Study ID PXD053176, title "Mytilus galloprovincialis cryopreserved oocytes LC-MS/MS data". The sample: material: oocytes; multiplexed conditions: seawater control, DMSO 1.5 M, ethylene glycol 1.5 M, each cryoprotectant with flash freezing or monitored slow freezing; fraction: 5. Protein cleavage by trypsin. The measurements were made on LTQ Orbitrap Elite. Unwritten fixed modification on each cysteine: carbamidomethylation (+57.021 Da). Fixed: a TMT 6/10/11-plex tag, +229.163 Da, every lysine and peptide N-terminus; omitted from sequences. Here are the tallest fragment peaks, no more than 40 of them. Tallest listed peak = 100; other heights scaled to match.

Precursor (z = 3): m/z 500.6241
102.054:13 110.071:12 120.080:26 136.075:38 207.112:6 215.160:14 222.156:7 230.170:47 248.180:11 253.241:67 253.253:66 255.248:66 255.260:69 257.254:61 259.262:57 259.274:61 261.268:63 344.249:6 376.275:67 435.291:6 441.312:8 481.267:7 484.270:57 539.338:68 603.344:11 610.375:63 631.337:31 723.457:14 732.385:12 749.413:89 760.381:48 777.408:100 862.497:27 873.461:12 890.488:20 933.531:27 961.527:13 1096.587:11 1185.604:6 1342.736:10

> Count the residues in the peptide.
Number of residues: 8.

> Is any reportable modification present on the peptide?
None.

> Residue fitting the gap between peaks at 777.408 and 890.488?
The separation is 113.080, consistent with leucine or isoleucine (L/I) at residue mass 113.084.

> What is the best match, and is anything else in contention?
RDFEIAYK, probability 99%

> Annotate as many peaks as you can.
376.28 y1 | 539.34 y2 | 610.38 y3 | 723.46 y4 | 777.41 b4 | 890.49 b5 | 961.53 b6 | 481.27 b6(2+) | 1096.59 y7-18 | 484.27 b2-17 | 631.34 b3-17 | 760.38 b4-17 | 873.46 b5-17 | 749.41 a4 | 862.50 a5 | 933.53 a6 | 102.05 Imm-E | 120.08 Imm-F | 136.08 Imm-Y | 230.17 intact tag

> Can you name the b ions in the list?
b4, b5 and b6.

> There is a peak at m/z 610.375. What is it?
Identity of m/z 610.375: y3 - the last 3 residues (AYK), charge 1+.

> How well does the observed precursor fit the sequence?
Referenced to the computed m/z of 500.6256, the error is -3.0 ppm.